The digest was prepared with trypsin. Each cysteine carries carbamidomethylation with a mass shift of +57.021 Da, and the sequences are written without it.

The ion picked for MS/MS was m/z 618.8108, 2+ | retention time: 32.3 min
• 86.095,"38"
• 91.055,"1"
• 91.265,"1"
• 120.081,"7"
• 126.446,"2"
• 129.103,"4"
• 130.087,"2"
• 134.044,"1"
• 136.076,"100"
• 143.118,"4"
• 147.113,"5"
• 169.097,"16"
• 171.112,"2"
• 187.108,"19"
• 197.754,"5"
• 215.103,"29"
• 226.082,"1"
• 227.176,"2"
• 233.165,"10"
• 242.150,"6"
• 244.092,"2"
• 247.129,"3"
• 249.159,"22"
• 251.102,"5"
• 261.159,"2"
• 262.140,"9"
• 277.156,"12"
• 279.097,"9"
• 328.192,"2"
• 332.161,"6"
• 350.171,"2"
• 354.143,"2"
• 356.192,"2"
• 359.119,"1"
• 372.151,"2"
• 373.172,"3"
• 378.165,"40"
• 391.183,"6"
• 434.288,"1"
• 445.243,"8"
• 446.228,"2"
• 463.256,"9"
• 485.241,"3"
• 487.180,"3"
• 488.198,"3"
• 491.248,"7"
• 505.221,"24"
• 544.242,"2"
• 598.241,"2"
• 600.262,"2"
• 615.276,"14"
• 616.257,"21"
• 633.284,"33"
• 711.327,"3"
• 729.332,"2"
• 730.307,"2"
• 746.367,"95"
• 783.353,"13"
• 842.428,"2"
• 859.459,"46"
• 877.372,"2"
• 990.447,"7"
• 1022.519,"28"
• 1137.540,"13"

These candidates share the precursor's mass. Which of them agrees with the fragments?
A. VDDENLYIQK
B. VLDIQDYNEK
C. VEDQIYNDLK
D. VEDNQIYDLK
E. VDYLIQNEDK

It is E, VDYLIQNEDK. A count of matched b and y ions gives 4 for A, 3 for B, 2 for C, 2 for D and 12 for E.

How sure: confident, 99%
Assigned peaks:
ion	m/z
immonium L/I	86.10
y1-18	129.10
y1-17	130.09
immonium Y	136.08
y1	147.11
a2	187.11
b2	215.10
internal-NE-18	226.08
internal-LI	227.18
internal-IQ	242.15
internal-NE	244.09
internal-YL-28	249.16
internal-DY-28	251.10
y2	262.14
internal-YL	277.16
internal-DY	279.10
a3	350.17
internal-QNE-18	354.14
internal-IQN	356.19
internal-NED	359.12
internal-QNE	372.15
y3-18	373.17
b3	378.17
y3	391.18
a4	463.26
internal-QNED	487.18
y4-17	488.20
b4	491.25
y4	505.22
y5-18	615.28
y5-17	616.26
y5	633.28
y6-17	729.33
y6	746.37
y7-17	842.43
y7	859.46
y8	1022.52
y9	1137.54